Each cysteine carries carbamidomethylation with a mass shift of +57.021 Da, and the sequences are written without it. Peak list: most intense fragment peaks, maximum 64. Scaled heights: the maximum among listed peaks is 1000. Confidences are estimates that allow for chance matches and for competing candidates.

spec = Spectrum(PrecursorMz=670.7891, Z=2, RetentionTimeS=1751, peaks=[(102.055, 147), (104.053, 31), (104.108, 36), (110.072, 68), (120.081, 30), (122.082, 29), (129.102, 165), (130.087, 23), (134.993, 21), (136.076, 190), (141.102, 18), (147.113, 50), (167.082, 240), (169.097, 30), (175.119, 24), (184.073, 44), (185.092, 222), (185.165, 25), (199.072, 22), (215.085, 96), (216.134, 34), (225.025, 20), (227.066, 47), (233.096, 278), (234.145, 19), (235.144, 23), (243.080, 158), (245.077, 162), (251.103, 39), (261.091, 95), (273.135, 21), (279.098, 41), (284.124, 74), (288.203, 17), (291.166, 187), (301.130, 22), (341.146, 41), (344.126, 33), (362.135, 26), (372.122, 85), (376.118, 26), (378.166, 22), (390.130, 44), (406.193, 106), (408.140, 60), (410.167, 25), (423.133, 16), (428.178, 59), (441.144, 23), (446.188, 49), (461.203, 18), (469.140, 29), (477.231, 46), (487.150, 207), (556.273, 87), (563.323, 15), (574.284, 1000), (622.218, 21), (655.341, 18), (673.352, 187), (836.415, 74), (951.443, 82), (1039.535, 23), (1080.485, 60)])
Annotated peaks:
102.06 → a1
104.05 → imm M
129.10 → y1-H2O
130.09 → y1-NH3
136.08 → imm Y
141.10 → int PA-CO
147.11 → y1
169.10 → int PA
216.13 → y2-H2O
227.07 → int ED-H2O
233.10 → a2
234.15 → y2
243.08 → b2-H2O
245.08 → int ED
251.10 → int DY-CO
261.09 → b2
279.10 → int DY
284.12 → int PAD
291.17 → y3
341.15 → int PADG
362.14 → a3
372.12 → b3-H2O
376.12 → int MED
378.17 → int DYV
390.13 → b3
406.19 → y4
408.14 → int EDY
428.18 → int PADGS
477.23 → y5
487.15 → b4-H2O
556.27 → y6-H2O
574.28 → y6
655.34 → y7-H2O
673.35 → y7
836.42 → y8
951.44 → y9
1080.49 → y10
Best candidate: EMEDYVPADGSK, probability 99%
Elemental formula: C56H85N13O23S
Theoretical neutral mass: 1339.5602 Da
Error: +2.6 ppm
Bonds covered: 10 of 11
Observed mass: 1339.564 Da
Order not shown by the fragments: E1-M2

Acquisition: Sample species: Macrostomum lignano. The sample: strain: DV1. Protein cleavage by trypsin. Peptides were fragmented with HCD and the spectra were recorded on Q Exactive.